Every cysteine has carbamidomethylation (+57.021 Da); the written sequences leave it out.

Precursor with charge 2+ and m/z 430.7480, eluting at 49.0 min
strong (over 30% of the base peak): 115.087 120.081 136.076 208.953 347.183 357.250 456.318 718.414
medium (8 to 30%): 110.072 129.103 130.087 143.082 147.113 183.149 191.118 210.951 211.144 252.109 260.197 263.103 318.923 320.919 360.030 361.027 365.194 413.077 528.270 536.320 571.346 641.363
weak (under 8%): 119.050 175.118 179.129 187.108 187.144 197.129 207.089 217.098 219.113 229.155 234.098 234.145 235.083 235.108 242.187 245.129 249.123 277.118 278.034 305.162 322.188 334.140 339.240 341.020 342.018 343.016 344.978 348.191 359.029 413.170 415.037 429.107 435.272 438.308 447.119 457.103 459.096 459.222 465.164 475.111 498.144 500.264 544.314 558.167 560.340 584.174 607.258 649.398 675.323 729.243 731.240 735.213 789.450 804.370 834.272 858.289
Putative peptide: AAFDVPLK (99%)
Mass error: +1.3 ppm
Protein: Biotinidase (BTD, P43251)
Position in protein: 219-226
Protein's organism: Homo sapiens
Neutral mass: 859.481 Da
Residues whose order the peaks leave open: none
Fragment annotation:
a2	115.09
imm. F	120.08
y1-18	129.10
y1-17	130.09
b2	143.08
y1	147.11
int. PL-28	183.15
int. AF-28	191.12
int. VP	197.13
int. PL	211.14
int. AF	219.11
int. FD-28	235.11
y2-18	242.19
y2	260.20
int. FD	263.10
int. AFD	334.14
y3-18	339.24
y3	357.25
y4-18	438.31
y4	456.32
int. FDVP	459.22
y5	571.35
y6	718.41
y7	789.45

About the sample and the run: The sample under study is from Homo sapiens. Ions fragmented via HCD.